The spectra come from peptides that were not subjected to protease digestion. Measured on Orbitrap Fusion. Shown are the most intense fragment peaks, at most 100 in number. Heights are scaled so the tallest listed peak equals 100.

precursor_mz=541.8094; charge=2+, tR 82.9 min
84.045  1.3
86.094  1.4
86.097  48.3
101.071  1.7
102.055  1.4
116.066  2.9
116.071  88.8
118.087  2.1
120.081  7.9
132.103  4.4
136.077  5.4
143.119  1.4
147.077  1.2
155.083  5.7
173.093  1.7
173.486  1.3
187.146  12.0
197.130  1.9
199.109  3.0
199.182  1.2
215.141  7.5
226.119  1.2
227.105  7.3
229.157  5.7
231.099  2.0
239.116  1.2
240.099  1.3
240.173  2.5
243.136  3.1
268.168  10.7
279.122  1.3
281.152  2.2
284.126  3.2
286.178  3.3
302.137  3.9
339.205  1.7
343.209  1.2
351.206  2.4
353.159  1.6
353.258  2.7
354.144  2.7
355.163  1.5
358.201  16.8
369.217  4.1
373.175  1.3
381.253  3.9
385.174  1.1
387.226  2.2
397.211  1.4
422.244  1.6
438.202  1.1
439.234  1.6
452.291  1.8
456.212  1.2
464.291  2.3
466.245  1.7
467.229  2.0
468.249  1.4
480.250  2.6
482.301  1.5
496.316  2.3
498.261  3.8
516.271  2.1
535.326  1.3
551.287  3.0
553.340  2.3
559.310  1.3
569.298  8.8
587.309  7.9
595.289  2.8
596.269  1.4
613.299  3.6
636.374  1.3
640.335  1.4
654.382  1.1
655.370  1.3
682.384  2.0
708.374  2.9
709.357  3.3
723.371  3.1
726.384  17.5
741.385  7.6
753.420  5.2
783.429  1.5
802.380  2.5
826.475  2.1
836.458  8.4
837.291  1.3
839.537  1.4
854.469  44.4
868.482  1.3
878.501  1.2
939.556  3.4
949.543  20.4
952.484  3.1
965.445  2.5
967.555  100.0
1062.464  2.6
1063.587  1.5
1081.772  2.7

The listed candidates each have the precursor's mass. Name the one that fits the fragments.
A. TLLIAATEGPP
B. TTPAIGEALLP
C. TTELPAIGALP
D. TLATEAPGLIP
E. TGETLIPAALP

D - TLATEAPGLIP. Matched fragment ions of the b and y series: 4 for A, 5 for B, 5 for C, 12 for D and 5 for E.

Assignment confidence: 0.99
Annotated peaks:
84.045,imm. E-H2O
86.097,imm. L/I
102.055,imm. E
116.071,y1
155.083,PG internal
173.093,AT internal
187.146,a2
197.130,b2-H2O
215.141,b2
226.119,APG internal
229.157,y2
231.099,TE internal
268.168,b3-H2O
284.126,ATE-H2O internal
286.178,b3
302.137,ATE internal
339.205,APGL internal
355.163,EAPG internal
369.217,b4-H2O
373.175,ATEA internal
381.253,y4-H2O
387.226,b4
496.316,y5
498.261,b5-H2O
516.271,b5
559.310,a6
569.298,b6-H2O
587.309,b6
723.371,b8-H2O
741.385,b8
826.475,a9
836.458,b9-H2O
854.469,b9
868.482,y9
939.556,a10
949.543,b10-H2O
967.555,b10